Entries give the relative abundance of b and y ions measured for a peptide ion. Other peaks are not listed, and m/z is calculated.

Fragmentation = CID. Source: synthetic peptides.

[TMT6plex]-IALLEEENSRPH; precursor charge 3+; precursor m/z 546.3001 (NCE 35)
156.077 = 2.0 = y1
248.635 = 21.0 = y4++
253.130 = 14.0 = y2
305.656 = 7.0 = y5++
343.254 = 4.0 = b1
370.178 = 10.0 = y6++
409.231 = 13.0 = y3
414.291 = 12.0 = b2
434.699 = 18.0 = y7++
496.263 = 37.0 = y4
499.220 = 17.0 = y8++
527.375 = 96.0 = b3
555.762 = 3.0 = y9++
610.306 = 48.0 = y5
612.304 = 7.0 = y10++
640.460 = 70.0 = b4
647.823 = 4.0 = y11++
692.885 = 100.0 = b10++
739.348 = 31.0 = y6
741.412 = 24.0 = b11++
769.502 = 54.0 = b5
868.391 = 17.0 = y7
898.545 = 19.0 = b6
997.433 = 5.0 = y8
1027.587 = 6.0 = b7

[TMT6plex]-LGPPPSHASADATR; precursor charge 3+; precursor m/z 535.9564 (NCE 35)
175.119 = 9.0 = y1
231.619 = 1.0 = y4++
276.167 = 3.0 = y2
310.654 = 2.0 = y6++
343.254 = 6.0 = b1
347.204 = 49.0 = y3
400.276 = 52.0 = b2
414.702 = 55.0 = y8++
458.218 = 70.0 = y9++
462.231 = 12.0 = y4
493.785 = 69.0 = b8++
497.328 = 21.0 = b3
506.744 = 5.0 = y10++
555.270 = 7.0 = y11++
572.819 = 5.0 = b10++
594.381 = 9.0 = b4
603.797 = 14.0 = y12++
620.300 = 100.0 = y6
630.333 = 67.0 = b11++
632.307 = 15.0 = y13++
665.851 = 5.0 = b12++
691.434 = 93.0 = b5
716.375 = 7.0 = b13++
778.466 = 50.0 = b6
828.396 = 13.0 = y8
915.525 = 14.0 = b7
1012.481 = 10.0 = y10
1109.533 = 2.0 = y11

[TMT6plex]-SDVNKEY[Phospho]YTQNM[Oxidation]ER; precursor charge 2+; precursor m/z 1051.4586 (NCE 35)
304.162 = 2.0 = y2
432.229 = 2.0 = b2
451.197 = 8.0 = y3
479.208 = 4.0 = y7++
531.298 = 4.0 = b3
565.240 = 21.0 = y4
573.258 = 3.0 = b7++
600.723 = 5.0 = y8++
645.341 = 2.0 = b4
654.789 = 3.0 = b8++
665.245 = 3.0 = y9++
693.298 = 13.0 = y5
705.313 = 3.0 = b9++
729.292 = 5.0 = y10++
769.342 = 3.0 = b10++
773.435 = 37.0 = b5
786.313 = 10.0 = y11++
794.346 = 24.0 = y6
826.364 = 6.0 = b11++
835.848 = 21.0 = y12++
893.361 = 41.0 = y13++
902.478 = 100.0 = b6
957.409 = 25.0 = y7
964.403 = 22.0 = b13++
1145.508 = 34.0 = b7
1200.439 = 42.0 = y8
1308.571 = 25.0 = b8
1329.482 = 14.0 = y9
1409.619 = 9.0 = b9
1457.577 = 2.0 = y10
1537.677 = 35.0 = b10
1651.720 = 21.0 = b11
1670.688 = 1.0 = y12
1785.715 = 6.0 = y13
1798.756 = 5.0 = b12
1927.798 = 17.0 = b13

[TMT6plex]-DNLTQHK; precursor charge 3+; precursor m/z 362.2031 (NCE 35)
147.113 = 8.7 = y1
206.619 = 2.2 = y3++
257.143 = 26.1 = y4++
284.172 = 82.6 = y2
313.685 = 13.0 = y5++
345.197 = 89.1 = b1
370.706 = 6.5 = y6++
412.230 = 21.7 = y3
459.240 = 100.0 = b2
469.748 = 41.3 = b6++
513.278 = 76.1 = y4
572.324 = 37.0 = b3
626.362 = 6.5 = y5
801.430 = 6.5 = b5

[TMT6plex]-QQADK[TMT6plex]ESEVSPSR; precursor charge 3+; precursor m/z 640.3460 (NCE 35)
358.229 = 5.0 = b1
359.204 = 4.0 = y3
446.236 = 5.0 = y4
486.287 = 7.0 = b2
515.308 = 6.0 = b5++
545.304 = 18.0 = y5
557.324 = 3.0 = b3
579.830 = 24.0 = b6++
623.346 = 14.0 = b7++
624.343 = 100.0 = y9++
672.351 = 52.0 = b4
674.347 = 6.0 = y6
681.857 = 4.0 = y10++
687.867 = 42.0 = b8++
717.375 = 11.0 = y11++
737.401 = 17.0 = b9++
761.379 = 18.0 = y7
780.917 = 20.0 = b10++
781.405 = 17.0 = y12++
829.443 = 1.0 = b11++
872.960 = 22.0 = b12++
890.421 = 5.0 = y8

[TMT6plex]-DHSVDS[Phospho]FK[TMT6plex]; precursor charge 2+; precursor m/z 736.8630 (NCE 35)
334.682 = 3.0 = b4++
345.197 = 69.0 = b1
376.276 = 34.0 = y1
392.195 = 1.0 = b5++
403.188 = 2.0 = y4++
482.256 = 20.0 = b2
496.239 = 4.0 = y6++
523.344 = 84.0 = y2
549.229 = 12.0 = b7++
564.768 = 3.0 = y7++
569.288 = 10.0 = b3
668.357 = 19.0 = b4
690.343 = 75.0 = y3
783.383 = 100.0 = b5
805.369 = 7.0 = y4
904.438 = 6.0 = y5
950.382 = 2.0 = b6
991.470 = 12.0 = y6
1097.450 = 4.0 = b7
1128.529 = 41.0 = y7

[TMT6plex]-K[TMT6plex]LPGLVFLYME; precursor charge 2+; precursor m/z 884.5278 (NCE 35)
279.101 = 1.0 = y2
442.164 = 2.0 = y3
484.339 = 8.0 = b5++
533.873 = 27.0 = b6++
555.248 = 2.0 = y4
587.428 = 6.0 = b1
607.407 = 66.0 = b7++
663.949 = 100.0 = b8++
700.512 = 11.0 = b2
702.317 = 5.0 = y5
745.481 = 100.0 = b9++
797.565 = 9.0 = b3
811.001 = 56.0 = b10++
854.586 = 7.0 = b4
967.670 = 5.0 = b5
1066.739 = 9.0 = b6
1068.543 = 9.0 = y9
1181.627 = 4.0 = y10
1213.807 = 6.0 = b7
1326.891 = 5.0 = b8
1489.955 = 2.0 = b9

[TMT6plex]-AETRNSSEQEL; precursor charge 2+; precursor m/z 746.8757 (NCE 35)
301.207 = 5.0 = b1
401.224 = 3.0 = b5++
430.250 = 20.0 = b2
444.740 = 3.0 = b6++
488.256 = 6.0 = b7++
531.298 = 4.0 = b3
532.254 = 1.0 = y9++
552.778 = 44.0 = b8++
616.807 = 34.0 = b9++
681.328 = 100.0 = b10++
687.399 = 4.0 = b4
692.310 = 2.0 = y6
801.442 = 2.0 = b5
888.474 = 2.0 = b6
962.454 = 2.0 = y8
975.506 = 2.0 = b7
1063.501 = 25.0 = y9
1104.548 = 7.0 = b8
1192.544 = 6.0 = y10
1232.607 = 4.0 = b9